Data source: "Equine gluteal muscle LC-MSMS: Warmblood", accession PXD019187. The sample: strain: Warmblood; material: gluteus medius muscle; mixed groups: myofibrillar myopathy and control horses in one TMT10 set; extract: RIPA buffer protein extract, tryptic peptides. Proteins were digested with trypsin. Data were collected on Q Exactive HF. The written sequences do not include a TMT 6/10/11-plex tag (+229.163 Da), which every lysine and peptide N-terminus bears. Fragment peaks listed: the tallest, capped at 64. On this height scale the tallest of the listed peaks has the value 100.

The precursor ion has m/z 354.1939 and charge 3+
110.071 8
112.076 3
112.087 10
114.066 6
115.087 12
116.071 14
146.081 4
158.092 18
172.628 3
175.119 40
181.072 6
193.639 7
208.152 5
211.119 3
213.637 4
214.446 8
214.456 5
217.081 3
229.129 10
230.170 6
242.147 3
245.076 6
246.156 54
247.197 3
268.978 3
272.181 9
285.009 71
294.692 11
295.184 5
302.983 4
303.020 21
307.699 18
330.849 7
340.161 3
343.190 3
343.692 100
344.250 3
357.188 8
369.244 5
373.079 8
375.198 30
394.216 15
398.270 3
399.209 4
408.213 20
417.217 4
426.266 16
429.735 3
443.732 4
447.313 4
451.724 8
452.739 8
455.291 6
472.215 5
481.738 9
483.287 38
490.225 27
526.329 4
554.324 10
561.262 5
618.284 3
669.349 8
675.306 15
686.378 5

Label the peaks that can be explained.
112.087 → imm(R-NH3)
158.092 → y1-NH3
175.119 → y1
193.639 → b1++
213.637 → b2-NH3++
217.081 → internal DE-CO
229.129 → y2-NH3
230.170 → cleaved tag
242.147 → b3-NH3++
245.076 → internal DE
246.156 → y2
343.692 → b5++
357.188 → y3-H2O
375.198 → y3
399.209 → b6-H2O++
408.213 → b6++
426.266 → b2-NH3
443.732 → b7++
472.215 → y4-H2O
483.287 → b3-NH3
490.225 → y4
554.324 → b4-NH3
561.262 → y5
618.284 → y6
669.349 → b5-NH3
675.306 → y7
686.378 → b5

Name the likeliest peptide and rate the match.
RGGADEAR
Confidence: 99%

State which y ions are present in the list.
y1, y2, y3, y4, y5, y6 and y7.